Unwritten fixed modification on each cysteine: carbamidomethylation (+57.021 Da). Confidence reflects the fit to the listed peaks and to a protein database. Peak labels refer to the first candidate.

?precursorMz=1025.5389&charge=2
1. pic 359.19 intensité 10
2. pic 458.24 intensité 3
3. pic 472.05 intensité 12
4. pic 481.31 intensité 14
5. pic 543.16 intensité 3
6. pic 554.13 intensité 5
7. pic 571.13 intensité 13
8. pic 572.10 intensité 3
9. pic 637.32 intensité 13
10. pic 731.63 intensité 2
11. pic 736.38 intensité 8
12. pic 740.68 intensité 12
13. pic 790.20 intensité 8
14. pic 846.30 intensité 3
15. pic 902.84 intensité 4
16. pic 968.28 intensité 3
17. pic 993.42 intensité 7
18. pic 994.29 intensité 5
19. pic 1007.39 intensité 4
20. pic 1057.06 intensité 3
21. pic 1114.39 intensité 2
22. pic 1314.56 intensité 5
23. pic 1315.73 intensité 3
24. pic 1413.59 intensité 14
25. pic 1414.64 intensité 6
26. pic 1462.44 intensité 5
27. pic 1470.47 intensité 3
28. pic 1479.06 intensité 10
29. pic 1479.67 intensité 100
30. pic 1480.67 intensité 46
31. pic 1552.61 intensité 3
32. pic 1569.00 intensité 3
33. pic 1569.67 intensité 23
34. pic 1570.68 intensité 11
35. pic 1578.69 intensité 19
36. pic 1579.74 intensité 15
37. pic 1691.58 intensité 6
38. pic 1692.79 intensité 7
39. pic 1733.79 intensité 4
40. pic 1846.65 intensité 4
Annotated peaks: y4 at 481.31; y6 +GV at 637.32; y7 +V at 736.38; y10 +GSI at 993.42; y14 at 1479.67; y14++ at 740.68; y15 +V at 1578.69; y16++ +I at 846.30; y17++ +I at 902.84; y18++ +M at 968.28; b3 +NMI at 359.19; b4 +I at 472.05; b5 +V at 571.13; b10 at 1114.39; b12 +SI at 1314.56; b13 +V at 1413.59; b14 +G at 1470.47; b15 +V at 1569.67; b17 +YN at 1846.65; b5-NH3 at 554.13; b15-NH3 at 1552.61; a5 at 543.16; b5 isotope at 572.10; y10 isotope at 994.29; b12 isotope at 1315.73; b13 isotope at 1414.64; y14 isotope at 1480.67; b15 isotope at 1570.68; y15 isotope at 1579.74
Top candidate: NMIIVPEM(ox)IGSIVGVYNGK, high, 99%
Theoretical neutral mass: 2049.0639 Da; Mass error: -0.3 ppm; Matched intensity: 87%; Bonds covered: 12 of 18; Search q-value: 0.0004; Measured neutral mass: 2049.063 Da; Residues whose order the peaks leave open: P6-I9, S11-I12, Y16-N17, G18-K19

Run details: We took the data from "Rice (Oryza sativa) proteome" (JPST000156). Material from Oryza sativa was analysed. Conditions of this sample: material: undifferentiated cultured cells; extract: tryptic digest. Digestion: trypsin. MS used: LTQ Orbitrap. MS2 resolution: low (0.5 m/z tolerance).